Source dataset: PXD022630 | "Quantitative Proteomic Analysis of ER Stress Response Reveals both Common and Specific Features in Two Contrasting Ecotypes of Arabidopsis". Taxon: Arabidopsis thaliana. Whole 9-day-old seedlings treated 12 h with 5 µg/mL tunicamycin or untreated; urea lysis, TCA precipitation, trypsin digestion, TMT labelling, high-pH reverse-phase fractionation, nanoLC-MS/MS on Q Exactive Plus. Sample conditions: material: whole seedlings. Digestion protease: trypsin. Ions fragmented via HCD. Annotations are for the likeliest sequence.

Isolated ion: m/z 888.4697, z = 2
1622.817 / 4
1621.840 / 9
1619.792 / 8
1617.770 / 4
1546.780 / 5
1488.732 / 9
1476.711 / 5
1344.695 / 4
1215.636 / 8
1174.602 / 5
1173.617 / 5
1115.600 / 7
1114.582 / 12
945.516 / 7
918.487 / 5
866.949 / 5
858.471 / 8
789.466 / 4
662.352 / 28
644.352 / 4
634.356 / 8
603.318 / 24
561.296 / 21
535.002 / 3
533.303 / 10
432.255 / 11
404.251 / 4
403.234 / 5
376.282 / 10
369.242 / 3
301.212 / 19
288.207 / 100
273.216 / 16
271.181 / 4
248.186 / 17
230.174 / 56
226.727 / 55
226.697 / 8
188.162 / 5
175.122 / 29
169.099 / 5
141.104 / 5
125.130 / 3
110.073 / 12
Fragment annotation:
175.122 → y1
288.207 → y2
403.234 → y3
603.318 → y5
1114.582 → y10
1215.636 → y11
1344.695 → y12
301.212 → b1
432.255 → b2
561.296 → b3
662.352 → b4
858.471 → b6
945.516 → b7
1173.617 → b9
1488.732 → b12
271.181 → y2-NH3
273.216 → a1
533.303 → a3
634.356 → a4
230.174 → cleaved tag
1115.600 → y10 iso1
1174.602 → b9 iso1
Leading candidate: (+229.16)-AMETPVSLDAEDIR (prob. 99%)
Precursor mass error: +15.4 ppm
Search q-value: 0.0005
Measured neutral mass: 1774.925 Da
Cleavage: one end was not made by the enzyme
Order taken from the database: P5-V6, L8-D9, A10-E11